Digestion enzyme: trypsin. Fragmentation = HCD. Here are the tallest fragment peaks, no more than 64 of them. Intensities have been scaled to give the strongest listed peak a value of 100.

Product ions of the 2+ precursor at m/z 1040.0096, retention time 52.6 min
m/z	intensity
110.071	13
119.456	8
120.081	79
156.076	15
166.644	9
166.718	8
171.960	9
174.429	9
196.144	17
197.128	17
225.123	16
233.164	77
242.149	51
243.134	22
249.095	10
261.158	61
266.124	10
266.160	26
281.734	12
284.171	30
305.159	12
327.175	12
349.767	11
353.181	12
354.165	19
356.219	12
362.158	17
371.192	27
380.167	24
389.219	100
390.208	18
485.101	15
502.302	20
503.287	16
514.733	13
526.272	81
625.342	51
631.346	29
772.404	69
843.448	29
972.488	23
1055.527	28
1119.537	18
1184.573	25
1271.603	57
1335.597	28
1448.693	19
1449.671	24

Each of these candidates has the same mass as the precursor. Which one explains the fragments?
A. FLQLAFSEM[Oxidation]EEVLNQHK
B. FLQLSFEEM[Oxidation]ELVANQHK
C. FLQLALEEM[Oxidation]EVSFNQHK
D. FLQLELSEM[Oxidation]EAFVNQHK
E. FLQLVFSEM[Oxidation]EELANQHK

Option D.

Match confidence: near certain
Marked peaks: {"284.171": "y2", "526.272": "y4", "625.342": "y5", "772.404": "y6", "843.448": "y7", "972.488": "y8", "1119.537": "y9", "1335.597": "y11", "1448.693": "y12", "261.158": "b2", "389.219": "b3", "502.302": "b4", "631.346": "b5", "266.160": "y2-H2O", "1055.527": "y9-CH4SO", "1184.573": "y10-CH4SO", "1271.603": "y11-CH4SO", "233.164": "a2", "225.123": "LE-H2O internal", "242.149": "LQ internal", "243.134": "LE internal", "266.124": "QH internal", "353.181": "QLE-H2O internal", "356.219": "LEL internal", "371.192": "QLE internal", "380.167": "NQH internal", "110.071": "H immonium", "120.081": "F immonium"}